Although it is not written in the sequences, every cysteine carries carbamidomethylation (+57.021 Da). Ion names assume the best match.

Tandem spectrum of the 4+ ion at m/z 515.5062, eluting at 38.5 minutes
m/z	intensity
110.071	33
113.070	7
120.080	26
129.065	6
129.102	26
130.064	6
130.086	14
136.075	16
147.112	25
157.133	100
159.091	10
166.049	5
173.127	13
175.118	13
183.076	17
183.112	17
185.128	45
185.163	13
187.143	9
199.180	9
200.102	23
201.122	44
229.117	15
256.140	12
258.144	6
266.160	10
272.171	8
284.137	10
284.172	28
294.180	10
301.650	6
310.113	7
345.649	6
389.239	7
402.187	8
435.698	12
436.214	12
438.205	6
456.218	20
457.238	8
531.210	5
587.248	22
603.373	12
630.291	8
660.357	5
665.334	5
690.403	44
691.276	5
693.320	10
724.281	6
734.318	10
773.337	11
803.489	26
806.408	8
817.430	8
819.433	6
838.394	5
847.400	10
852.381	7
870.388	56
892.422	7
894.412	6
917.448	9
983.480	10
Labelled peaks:
- 110.071: immonium H
- 129.102: y1-H2O
- 130.086: y1-NH3
- 147.112: y1
- 157.133: a2
- 159.091: immonium W
- 185.128: b2
- 200.102: y3++
- 266.160: y2-H2O
- 284.137: internal PW
- 284.172: y2
- 310.113: internal GDH
- 435.698: y7++
- 438.205: y4-H2O
- 456.218: y4
- 724.281: internal PWMGDH
- 773.337: y6
- 838.394: y14++
- 852.381: y7-H2O
- 870.388: y7
- 983.480: y8
Candidate: ALAQEQGQHLIPWMGDHK
Est. probability: 99%
PTMs: none | Theoretical neutral mass: 2058.0105 Da | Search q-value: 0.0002 | From protein: Splicing factor, suppressor of white-apricot homolog (SFSWAP, Q12872) | Precursor neutral mass: 2057.996 Da

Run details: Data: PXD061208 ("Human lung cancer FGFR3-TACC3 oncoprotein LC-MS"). Sample from Homo sapiens. Conditions of this sample: strain: A549; material: cell lysate immunoprecipitate; extract: anti-FLAG immunoprecipitation. enzyme=trypsin. Acquisition: HCD on Orbitrap Exploris 480.